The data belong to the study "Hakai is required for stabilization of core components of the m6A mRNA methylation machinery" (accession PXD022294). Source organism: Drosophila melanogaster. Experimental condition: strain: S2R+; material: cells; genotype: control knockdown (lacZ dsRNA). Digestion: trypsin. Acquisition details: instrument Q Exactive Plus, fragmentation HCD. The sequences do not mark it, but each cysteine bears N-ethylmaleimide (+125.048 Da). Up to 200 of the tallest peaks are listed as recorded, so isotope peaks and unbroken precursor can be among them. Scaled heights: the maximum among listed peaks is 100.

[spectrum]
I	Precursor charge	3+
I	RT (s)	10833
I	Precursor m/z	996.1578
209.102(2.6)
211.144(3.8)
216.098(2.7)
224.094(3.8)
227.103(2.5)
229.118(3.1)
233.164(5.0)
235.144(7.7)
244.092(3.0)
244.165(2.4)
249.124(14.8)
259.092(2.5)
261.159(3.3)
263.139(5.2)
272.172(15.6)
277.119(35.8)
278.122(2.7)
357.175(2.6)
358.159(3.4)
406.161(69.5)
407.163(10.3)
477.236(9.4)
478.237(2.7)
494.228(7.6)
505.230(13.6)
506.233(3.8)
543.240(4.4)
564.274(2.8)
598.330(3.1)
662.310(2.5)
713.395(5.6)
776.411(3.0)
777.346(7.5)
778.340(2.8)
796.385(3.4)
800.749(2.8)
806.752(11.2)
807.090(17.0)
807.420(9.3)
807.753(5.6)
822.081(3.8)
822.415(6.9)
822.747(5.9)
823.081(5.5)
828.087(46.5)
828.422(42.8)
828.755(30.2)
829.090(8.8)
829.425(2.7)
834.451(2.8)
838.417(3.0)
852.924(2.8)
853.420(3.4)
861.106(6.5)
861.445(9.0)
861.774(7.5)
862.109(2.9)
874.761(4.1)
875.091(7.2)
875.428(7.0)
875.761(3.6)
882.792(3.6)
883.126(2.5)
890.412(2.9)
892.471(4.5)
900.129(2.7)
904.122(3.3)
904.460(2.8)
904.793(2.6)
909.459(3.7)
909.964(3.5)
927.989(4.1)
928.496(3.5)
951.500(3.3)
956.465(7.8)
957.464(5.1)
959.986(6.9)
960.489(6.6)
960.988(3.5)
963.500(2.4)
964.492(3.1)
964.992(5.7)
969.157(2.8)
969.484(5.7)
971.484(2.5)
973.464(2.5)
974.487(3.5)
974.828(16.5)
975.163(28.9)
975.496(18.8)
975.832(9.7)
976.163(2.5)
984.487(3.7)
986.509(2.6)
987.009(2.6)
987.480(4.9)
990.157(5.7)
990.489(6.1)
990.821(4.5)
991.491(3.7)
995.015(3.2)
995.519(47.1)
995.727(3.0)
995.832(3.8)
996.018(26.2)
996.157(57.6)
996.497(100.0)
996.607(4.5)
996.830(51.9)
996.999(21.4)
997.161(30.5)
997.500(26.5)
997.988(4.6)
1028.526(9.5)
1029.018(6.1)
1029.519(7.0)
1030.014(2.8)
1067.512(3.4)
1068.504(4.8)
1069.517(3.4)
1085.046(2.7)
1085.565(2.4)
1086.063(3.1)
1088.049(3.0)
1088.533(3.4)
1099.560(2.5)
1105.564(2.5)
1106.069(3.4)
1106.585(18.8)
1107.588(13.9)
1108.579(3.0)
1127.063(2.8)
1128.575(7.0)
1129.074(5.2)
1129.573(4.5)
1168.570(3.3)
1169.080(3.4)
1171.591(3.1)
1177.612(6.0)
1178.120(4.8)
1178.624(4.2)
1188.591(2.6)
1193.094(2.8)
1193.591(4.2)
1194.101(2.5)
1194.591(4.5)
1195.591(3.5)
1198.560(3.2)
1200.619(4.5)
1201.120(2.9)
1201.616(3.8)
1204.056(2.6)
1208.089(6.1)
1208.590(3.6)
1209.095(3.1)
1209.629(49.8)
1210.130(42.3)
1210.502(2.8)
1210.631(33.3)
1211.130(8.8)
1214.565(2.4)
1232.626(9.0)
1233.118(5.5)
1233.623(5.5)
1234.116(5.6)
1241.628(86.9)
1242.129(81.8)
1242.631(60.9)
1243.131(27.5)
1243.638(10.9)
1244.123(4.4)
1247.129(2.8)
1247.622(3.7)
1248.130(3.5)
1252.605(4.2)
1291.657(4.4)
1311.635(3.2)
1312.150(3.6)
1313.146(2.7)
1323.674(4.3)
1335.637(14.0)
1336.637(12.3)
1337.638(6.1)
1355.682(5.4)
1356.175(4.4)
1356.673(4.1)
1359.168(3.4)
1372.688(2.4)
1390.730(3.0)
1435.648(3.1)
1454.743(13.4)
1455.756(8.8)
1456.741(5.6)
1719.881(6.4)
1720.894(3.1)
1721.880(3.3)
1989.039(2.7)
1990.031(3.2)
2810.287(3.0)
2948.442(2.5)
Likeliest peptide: FEEVPESLHTIIRPGM[+15.9949]FPLPADEM[+15.9949]AK 99%
Modified residues: oxidation on M16 and oxidation on M24 | Formula: C134H208N32O41S2 | Error: -3.4 ppm | Matched intensity: 59% | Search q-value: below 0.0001
Fragment assignments: y4 at 494.228, y7 at 777.346, y8 at 890.412, y9 at 987.480, y13 at 1435.648, y14^2 at 796.385, y15^2 at 852.924, y16^2 at 909.459, y17^2 at 959.986, y18^2 at 1028.526, y19^2 at 1085.046, y20^2 at 1128.575, y21^2 at 1193.094, y22^2 at 1241.628, y23^3 at 861.106, y24^2 at 1355.682, y24^3 at 904.122, b2 at 277.119, b3 at 406.161, b4 at 505.230, b9 at 1068.504, b13^2 at 776.411, b19^2 at 1105.564, b22^2 at 1247.129, b23^2 at 1311.635, y9-H2O at 969.484, y17-CH4SO^2 at 927.989, y22-CH4SO^2 at 1209.629, y22-H2O^2 at 1232.626, y24-CH4SO^2 at 1323.674, a2 at 249.124, a4 at 477.236, parent-CH4SO^3 at 974.828, parent-H2O^3 at 990.157, parent^3 at 996.157, internal PL at 211.144, internal PE at 227.103, internal EV at 229.118, internal EE at 259.092, internal EEV at 358.159, internal PESLH at 564.274, b2 M+1 at 278.122, b3 M+1 at 407.163, a4 M+1 at 478.237, b4 M+1 at 506.233, y15^2 M+1 at 853.420, y23^3 M+1 at 861.445, y23^3 M+2 at 861.774, y23^3 M+3 at 862.109, y24^3 M+1 at 904.460, y24^3 M+2 at 904.793, y16^2 M+1 at 909.964, y17-CH4SO^2 M+1 at 928.496, y17^2 M+1 at 960.489, y17^2 M+2 at 960.988, parent-CH4SO^3 M+1 at 975.163, parent-CH4SO^3 M+2 at 975.496, parent-CH4SO^3 M+3 at 975.832, parent-H2O^3 M+1 at 990.489, parent-H2O^3 M+2 at 990.821, parent^3 M+1 at 996.497, parent^3 M+2 at 996.830, parent^3 M+3 at 997.161, b19^2 M+1 at 1106.069, y20^2 M+1 at 1129.074, y20^2 M+2 at 1129.573, y21^2 M+1 at 1193.591, y21^2 M+2 at 1194.101, y22-CH4SO^2 M+1 at 1210.130, y22-CH4SO^2 M+2 at 1210.631, y22-CH4SO^2 M+3 at 1211.130, y22-H2O^2 M+1 at 1233.118, y22-H2O^2 M+2 at 1233.623, y22-H2O^2 M+3 at 1234.116, y22^2 M+1 at 1242.129, y22^2 M+2 at 1242.631, y22^2 M+3 at 1243.131, b22^2 M+1 at 1247.622, b22^2 M+2 at 1248.130, y24^2 M+1 at 1356.175, y24^2 M+2 at 1356.673